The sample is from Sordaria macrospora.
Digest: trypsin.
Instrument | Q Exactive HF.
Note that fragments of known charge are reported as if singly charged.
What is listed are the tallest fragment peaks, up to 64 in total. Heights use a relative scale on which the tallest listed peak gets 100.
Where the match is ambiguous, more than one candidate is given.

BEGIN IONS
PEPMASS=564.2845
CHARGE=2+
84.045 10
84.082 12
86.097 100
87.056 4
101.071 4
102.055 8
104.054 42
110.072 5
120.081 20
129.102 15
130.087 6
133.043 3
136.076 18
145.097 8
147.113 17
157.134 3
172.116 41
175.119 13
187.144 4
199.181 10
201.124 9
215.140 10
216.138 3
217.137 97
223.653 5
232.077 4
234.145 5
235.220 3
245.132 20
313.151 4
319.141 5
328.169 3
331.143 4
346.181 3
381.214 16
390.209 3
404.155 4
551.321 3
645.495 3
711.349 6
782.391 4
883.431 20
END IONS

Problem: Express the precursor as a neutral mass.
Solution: Mass (neutral) 1126.554 Da, computed as (m/z − 1.00728) × 2.

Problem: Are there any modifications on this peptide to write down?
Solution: Yes, it has carbamidomethylation on C5.

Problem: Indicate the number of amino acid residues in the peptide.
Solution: Residues: 10.

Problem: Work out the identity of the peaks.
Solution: K-NH3 immonium at 84.082, L/I immonium at 86.097, M immonium at 104.054, F immonium at 120.081, y1-H2O at 129.102, y1-NH3 at 130.087, C(cam) immonium at 133.043, y1 at 147.113, int LT-CO at 187.144, int LT at 215.140, y2-H2O at 216.138, a2 at 217.137, int AC(+57.02) at 232.077, y2 at 234.145, b2 at 245.132, b3-H2O at 328.169, int C(+57.02)AV at 331.143, b3 at 346.181, y3 at 381.214, y5 at 551.321, y6 at 711.349, y7 at 782.391, y8 at 883.431

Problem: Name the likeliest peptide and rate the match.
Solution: {"MLTAC(+57.02)AVFSK": "99%"}

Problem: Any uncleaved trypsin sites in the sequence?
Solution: None.

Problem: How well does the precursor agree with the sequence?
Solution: The error is +2.6 ppm, given a calculated m/z of 564.2830.